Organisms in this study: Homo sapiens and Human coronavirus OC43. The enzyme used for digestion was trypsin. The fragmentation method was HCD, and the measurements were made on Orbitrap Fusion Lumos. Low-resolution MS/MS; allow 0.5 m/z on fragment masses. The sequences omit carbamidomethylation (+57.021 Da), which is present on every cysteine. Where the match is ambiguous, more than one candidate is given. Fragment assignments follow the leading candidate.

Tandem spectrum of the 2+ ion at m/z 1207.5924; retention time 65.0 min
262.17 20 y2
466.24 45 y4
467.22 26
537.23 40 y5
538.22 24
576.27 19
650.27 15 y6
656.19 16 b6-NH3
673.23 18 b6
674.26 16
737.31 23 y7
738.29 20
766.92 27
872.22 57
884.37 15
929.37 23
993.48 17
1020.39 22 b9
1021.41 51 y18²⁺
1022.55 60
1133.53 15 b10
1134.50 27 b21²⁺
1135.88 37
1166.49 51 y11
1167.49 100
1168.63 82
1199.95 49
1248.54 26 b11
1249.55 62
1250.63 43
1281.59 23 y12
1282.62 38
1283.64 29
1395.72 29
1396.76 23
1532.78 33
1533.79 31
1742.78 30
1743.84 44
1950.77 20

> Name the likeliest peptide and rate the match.
LSGDWNPLHIDPNFASLAGFDK (confident)

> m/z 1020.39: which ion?
m/z 1020.39 is assigned as b9, that is, the first 9 residues (LSGDWNPLH), charge 1+.

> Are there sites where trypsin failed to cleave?
Zero.

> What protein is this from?
Peroxisomal multifunctional enzyme type 2 (HSD17B4, P51659, Homo sapiens), residues 507 to 528.

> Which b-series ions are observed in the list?
b6, b9, b10, b11 and b21.